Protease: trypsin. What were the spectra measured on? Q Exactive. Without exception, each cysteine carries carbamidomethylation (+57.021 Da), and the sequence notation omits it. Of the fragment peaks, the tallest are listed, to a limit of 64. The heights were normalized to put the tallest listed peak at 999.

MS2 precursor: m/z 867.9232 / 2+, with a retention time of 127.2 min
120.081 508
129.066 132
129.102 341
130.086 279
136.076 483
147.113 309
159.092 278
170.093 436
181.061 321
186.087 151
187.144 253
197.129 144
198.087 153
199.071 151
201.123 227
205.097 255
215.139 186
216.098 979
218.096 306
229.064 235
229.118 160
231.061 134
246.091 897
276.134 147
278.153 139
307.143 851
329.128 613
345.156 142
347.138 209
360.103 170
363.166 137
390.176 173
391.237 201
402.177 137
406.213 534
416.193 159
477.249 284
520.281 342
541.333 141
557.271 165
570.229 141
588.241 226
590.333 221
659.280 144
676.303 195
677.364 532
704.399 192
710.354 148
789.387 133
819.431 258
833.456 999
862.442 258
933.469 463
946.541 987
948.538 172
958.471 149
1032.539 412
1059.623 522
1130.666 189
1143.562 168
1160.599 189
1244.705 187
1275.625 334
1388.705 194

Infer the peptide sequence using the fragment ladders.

The precursor has m/z 867.9232 and charge 2+, which gives a neutral mass of 1733.832 Da.

We read the y series from the C-terminus, starting from water plus a proton (19.018):
y1 147.113: +128.095 = K
y2 278.153: +131.040 = M
y3 391.237: +113.084 = L/I
y4 520.281: +129.044 = E
y6 704.399: +184.118 = a mass that would fit A + L/I
y7 819.431: +115.032 = D
y8 933.469: +114.038 = N
y9 1032.539: +99.070 = V
y10 1160.599: +128.060 = Q
y11 1275.625: +115.026 = D
y12 1388.705: +113.080 = L/I
Last y ion to whole peptide (MH+): 346.13 = a gap, left open

From the N-terminus, the b series, with one proton (1.007) as its origin:
b2 246.091: +245.084 = a mass that would fit M + N
b3 347.138: +101.047 = T

What the steps support is [245.084]TLDQVND[184.118]ELMK; they leave the rest open. Read L as L or I.

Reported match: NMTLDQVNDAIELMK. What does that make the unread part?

NM weighs 245.083, for the gap of 245.084.
AI weighs 184.121, for the gap of 184.118.
The peptide's calculated mass is 1733.833 Da.

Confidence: high, 99%
Annotation:
129.102 → y1-18
130.086 → y1-17
147.113 → y1
218.096 → a2
229.064 → b2-17
246.091 → b2
278.153 → y2
329.128 → b3-18
347.138 → b3
391.237 → y3
520.281 → y4
704.399 → y6
819.431 → y7
933.469 → y8
1032.539 → y9
1143.562 → y10-17
1160.599 → y10
1275.625 → y11
1388.705 → y12